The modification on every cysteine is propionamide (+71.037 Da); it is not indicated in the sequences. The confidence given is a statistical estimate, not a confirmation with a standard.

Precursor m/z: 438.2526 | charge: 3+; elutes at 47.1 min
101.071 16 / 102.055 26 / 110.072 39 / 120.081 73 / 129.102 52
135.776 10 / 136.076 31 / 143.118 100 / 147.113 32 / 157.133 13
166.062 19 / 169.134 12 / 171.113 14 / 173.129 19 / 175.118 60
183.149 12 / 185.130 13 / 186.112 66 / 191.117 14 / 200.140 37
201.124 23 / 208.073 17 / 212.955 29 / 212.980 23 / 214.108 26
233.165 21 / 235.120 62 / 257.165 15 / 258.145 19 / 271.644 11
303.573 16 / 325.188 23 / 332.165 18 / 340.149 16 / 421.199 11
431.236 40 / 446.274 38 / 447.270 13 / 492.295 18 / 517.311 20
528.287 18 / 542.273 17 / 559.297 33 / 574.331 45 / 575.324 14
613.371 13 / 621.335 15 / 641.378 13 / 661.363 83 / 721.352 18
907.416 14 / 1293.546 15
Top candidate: ALM(ox)PVLLQGQAR (very strong)
Modifications: oxidation on M3
Monoisotopic mass: 1311.7333 Da
Precursor mass error: +2.0 ppm
Share of listed intensity explained: 17%
Protein's organism: Bos taurus
Observed mass: 1311.736 Da
Order taken from the database: A1-L2, P4-V5, G9-A11
Fragment ions:
101.071 16 <immonium Q> / 102.055 26 <?> / 110.072 39 <?> / 120.081 73 <?> / 129.102 52 <?>
135.776 10 <?> / 136.076 31 <?> / 143.118 100 <?> / 147.113 32 <?> / 157.133 13 <a2>
166.062 19 <?> / 169.134 12 <?> / 171.113 14 <?> / 173.129 19 <?> / 175.118 60 <y1>
183.149 12 <?> / 185.130 13 <b2> / 186.112 66 <?> / 191.117 14 <?> / 200.140 37 <?>
201.124 23 <?> / 208.073 17 <?> / 212.955 29 <?> / 212.980 23 <?> / 214.108 26 <?>
233.165 21 <?> / 235.120 62 <?> / 257.165 15 <?> / 258.145 19 <?> / 271.644 11 <?>
303.573 16 <?> / 325.188 23 <?> / 332.165 18 <b3> / 340.149 16 <?> / 421.199 11 <?>
431.236 40 <y4> / 446.274 38 <?> / 447.270 13 <?> / 492.295 18 <?> / 517.311 20 <?>
528.287 18 <b5> / 542.273 17 <y5-NH3> / 559.297 33 <y5> / 574.331 45 <?> / 575.324 14 <?>
613.371 13 <?> / 621.335 15 <?> / 641.378 13 <b6> / 661.363 83 <?> / 721.352 18 <?>
907.416 14 <?> / 1293.546 15 <?>

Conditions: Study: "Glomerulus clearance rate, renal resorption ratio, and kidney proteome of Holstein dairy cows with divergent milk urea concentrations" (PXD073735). The sample analysed here came from Bos taurus. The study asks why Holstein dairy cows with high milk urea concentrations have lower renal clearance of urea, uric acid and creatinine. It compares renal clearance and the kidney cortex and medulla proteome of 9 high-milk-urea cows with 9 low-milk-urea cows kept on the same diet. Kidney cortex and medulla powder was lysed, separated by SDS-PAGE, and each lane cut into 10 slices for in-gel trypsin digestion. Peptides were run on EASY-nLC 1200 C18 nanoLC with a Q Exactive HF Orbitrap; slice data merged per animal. enzyme=trypsin. Tandem mass spectra were obtained on Q Exactive HF.